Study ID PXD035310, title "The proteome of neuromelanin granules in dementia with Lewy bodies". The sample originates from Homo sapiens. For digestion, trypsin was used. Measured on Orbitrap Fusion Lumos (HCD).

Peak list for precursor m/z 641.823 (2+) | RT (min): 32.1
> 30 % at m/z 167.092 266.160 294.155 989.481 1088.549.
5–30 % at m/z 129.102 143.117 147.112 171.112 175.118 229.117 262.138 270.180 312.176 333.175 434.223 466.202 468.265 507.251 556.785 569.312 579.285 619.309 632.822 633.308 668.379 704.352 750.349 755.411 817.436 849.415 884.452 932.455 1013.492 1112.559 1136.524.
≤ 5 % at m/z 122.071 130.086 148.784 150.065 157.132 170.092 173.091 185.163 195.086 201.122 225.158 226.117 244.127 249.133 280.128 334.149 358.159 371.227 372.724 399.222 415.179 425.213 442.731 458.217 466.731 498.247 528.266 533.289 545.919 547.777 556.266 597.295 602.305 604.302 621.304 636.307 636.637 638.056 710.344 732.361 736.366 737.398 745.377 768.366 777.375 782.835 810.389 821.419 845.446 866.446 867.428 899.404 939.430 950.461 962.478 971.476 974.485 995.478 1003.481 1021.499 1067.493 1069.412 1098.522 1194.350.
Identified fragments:
129.102 y1-H2O
130.086 y1-NH3
143.117 internal-LG-CO
147.112 y1
167.092 a1
171.112 internal-LG
173.091 internal-TA
201.122 internal-VT
229.117 internal-DL
244.127 y2-H2O
262.138 y2
266.160 a2
294.155 b2
333.175 y3
425.213 b8++
434.223 y4
458.217 y9-NH3++
466.202 b4
466.731 y9++
533.289 y5
579.285 b5
633.308 precursor-NH3++
636.307 b6
704.352 y7
750.349 b7
817.436 y8
821.419 a8
849.415 b8
932.455 y9
950.461 b9
971.476 y10-H2O
989.481 y10
1003.481 b10-H2O
1021.499 b10
1088.549 y11
1136.524 b11
Best match: H(cam)VGDLGNVTADK
ID confidence: favoured, 75%
Also possible: (cam)-HVGDLGNVTADK (outside chance, 15%)
The fragments leave the site open.
Organism: Homo sapiens
Measured neutral mass: 1281.631 Da